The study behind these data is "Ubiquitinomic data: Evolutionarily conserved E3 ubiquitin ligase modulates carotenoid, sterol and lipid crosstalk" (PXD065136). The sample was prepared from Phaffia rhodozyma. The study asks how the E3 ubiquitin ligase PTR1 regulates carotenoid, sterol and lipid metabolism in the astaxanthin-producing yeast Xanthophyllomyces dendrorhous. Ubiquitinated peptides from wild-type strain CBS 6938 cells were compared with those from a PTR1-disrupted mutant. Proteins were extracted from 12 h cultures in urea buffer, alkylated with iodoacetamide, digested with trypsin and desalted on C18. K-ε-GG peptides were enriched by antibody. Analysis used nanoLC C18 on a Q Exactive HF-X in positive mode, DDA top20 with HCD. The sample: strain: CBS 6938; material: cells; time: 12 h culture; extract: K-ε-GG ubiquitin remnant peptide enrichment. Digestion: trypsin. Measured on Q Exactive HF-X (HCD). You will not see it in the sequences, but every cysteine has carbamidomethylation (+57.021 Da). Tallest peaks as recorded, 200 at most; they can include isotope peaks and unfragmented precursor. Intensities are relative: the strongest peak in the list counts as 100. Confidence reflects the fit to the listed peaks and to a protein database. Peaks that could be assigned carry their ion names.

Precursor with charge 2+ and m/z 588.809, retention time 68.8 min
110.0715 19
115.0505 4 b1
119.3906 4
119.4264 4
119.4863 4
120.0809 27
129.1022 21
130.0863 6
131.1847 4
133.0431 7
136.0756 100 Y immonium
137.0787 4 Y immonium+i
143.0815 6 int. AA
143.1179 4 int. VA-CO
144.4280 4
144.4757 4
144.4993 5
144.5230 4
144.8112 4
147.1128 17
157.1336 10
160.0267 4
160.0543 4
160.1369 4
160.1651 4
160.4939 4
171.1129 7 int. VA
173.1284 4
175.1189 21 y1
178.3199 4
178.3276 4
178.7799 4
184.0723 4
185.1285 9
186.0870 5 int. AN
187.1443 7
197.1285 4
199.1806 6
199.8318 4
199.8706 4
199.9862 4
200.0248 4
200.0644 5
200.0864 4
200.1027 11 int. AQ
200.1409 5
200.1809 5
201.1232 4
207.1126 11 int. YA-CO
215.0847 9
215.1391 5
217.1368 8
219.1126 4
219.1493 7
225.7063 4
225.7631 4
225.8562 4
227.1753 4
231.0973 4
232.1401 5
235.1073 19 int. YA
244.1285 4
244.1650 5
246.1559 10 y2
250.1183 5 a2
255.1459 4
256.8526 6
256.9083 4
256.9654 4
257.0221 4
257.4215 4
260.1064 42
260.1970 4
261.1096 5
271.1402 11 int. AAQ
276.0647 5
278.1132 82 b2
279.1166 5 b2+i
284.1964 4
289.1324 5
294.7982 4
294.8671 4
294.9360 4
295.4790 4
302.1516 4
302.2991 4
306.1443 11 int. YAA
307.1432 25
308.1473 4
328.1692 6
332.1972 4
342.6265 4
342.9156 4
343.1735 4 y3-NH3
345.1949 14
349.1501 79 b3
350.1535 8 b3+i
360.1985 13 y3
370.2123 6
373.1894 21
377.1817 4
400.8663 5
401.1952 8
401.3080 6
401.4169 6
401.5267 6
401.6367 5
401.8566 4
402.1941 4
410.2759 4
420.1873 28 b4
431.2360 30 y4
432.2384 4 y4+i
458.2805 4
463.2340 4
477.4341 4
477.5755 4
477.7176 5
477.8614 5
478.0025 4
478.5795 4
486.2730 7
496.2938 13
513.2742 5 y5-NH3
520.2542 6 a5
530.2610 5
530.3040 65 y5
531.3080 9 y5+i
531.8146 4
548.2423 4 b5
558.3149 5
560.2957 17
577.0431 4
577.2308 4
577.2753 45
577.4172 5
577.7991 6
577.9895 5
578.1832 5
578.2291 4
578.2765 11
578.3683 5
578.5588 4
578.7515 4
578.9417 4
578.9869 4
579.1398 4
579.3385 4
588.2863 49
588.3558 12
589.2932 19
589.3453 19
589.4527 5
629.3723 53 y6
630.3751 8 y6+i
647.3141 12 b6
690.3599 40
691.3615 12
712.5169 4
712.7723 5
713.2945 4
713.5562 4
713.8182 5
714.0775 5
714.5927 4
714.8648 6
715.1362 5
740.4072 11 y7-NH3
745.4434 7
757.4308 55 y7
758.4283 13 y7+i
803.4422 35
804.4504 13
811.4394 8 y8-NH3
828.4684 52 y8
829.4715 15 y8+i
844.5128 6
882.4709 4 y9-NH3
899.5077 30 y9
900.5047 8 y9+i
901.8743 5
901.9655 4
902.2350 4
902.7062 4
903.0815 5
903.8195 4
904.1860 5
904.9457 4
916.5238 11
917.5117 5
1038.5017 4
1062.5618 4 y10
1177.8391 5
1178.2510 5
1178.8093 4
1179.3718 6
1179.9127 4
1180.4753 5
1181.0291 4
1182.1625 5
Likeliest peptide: [Carbamyl]-AYAAQVVANAR
ID confidence: 85%
Other possibilities: something unlisted - 15%
Calculated monoisotopic mass: 1175.6047 Da; Backbone bonds with an ion: 10 of 10; Protein match: Serine hydroxymethyltransferase (A0A0F7SJC7); Taxon: Phaffia rhodozyma; Measured neutral mass: 1175.603 Da; Residues whose order the peaks leave open: none